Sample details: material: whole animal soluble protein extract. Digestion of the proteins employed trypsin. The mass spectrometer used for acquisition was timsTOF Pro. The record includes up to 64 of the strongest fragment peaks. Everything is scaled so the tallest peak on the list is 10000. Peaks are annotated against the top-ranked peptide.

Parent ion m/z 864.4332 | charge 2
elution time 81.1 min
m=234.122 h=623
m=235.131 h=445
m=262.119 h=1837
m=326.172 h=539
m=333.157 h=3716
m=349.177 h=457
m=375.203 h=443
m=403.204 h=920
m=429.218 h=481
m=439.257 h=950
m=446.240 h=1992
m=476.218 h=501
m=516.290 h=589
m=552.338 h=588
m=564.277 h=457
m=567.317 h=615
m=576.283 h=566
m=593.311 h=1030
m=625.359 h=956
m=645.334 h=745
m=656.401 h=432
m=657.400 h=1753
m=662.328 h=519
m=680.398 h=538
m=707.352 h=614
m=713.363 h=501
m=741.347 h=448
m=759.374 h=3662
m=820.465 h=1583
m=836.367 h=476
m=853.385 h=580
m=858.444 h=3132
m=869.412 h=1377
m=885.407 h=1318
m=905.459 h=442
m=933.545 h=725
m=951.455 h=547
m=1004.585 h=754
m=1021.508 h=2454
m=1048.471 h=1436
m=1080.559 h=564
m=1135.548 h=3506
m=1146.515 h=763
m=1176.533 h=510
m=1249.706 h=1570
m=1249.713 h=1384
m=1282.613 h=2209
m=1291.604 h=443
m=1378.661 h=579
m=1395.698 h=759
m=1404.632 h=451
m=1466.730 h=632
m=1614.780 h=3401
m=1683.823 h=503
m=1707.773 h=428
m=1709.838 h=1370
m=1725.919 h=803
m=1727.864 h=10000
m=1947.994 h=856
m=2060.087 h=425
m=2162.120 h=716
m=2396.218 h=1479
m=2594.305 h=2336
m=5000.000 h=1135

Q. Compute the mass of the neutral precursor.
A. 1726.852 Da, found by subtracting 1.00728 from the m/z and multiplying the difference by 2.

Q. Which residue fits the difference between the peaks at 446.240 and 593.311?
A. The spacing comes out at 147.071. That corresponds to phenylalanine (F), residue mass 147.068.

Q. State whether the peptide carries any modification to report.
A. No, none.

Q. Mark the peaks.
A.
ion	m/z
y3	403.204
y4	516.290
y5	645.334
y6	759.374
y7	858.444
y8	1021.508
y9	1135.548
y10	1282.613
y11	1395.698
y12	1466.730
b2	262.119
b3	333.157
b4	446.240
b5	593.311
b6	707.352
b4-17	429.218
b5-17	576.283
b7-17	853.385
a2	234.122
LFN internal	375.203

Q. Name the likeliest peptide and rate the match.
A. NFALFNYVNELNNR (0.99)

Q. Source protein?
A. ODAD1 central coiled coil region domain-containing protein (EDS130_LOCUS19115, A0A814MSE1, Adineta ricciae), residues 325 to 338 (shared; other genes: 1).

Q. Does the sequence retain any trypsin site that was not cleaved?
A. Count: 0.

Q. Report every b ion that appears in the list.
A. b2, b3, b4, b5 and b6.

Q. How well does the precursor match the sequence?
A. The expected m/z is 864.4286, making the error +5.3 ppm.